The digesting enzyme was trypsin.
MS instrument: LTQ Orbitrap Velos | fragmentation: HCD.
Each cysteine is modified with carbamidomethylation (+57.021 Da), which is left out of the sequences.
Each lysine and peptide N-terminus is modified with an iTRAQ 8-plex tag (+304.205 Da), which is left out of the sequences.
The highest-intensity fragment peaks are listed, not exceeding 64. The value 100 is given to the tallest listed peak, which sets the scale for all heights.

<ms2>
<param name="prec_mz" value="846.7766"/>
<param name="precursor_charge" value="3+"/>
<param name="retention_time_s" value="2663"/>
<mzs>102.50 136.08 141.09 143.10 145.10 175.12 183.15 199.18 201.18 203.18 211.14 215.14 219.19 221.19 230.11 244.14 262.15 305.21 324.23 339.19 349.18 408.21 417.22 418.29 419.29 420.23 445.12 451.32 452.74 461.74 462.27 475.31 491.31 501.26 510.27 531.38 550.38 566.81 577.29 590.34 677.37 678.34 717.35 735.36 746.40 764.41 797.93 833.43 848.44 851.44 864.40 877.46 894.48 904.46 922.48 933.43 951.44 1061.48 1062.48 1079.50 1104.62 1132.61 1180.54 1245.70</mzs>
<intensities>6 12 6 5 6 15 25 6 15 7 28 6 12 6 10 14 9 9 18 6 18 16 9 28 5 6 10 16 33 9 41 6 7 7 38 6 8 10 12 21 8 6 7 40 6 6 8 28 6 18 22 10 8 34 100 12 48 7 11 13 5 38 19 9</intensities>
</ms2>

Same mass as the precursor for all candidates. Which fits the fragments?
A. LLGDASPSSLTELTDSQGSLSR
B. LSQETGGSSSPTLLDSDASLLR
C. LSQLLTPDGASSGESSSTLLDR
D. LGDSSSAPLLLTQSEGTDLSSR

The answer is D, LGDSSSAPLLLTQSEGTDLSSR. Ion types: b and y; matched: 7 for A, 2 for B, 2 for C and 20 for D.

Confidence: 0.99
Peak assignments:
mz,ion
175.12,y1+
183.15,internal PL-CO
211.14,internal PL
215.14,internal LT
230.11,internal TQ
244.14,y2-H2O+
262.15,y2+
305.21,tag ion
324.23,internal PLL
349.18,y3+
418.29,b1+
419.29,b1+ 13C
462.27,y4+
475.31,b2+
577.29,y5+
590.34,b3+
677.37,b4+
678.34,y6+
717.35,y7-H2O+
735.36,y7+
746.40,b5-H2O+
764.41,b5+
833.43,b6-H2O+
851.44,b6+
864.40,y8+
894.48,a7+
904.46,b7-H2O+
922.48,b7+
933.43,y9-H2O+
951.44,y9+
1061.48,y10-H2O+
1062.48,y10-NH3+
1079.50,y10+
1104.62,a9+
1132.61,b9+
1180.54,y11+
1245.70,b10+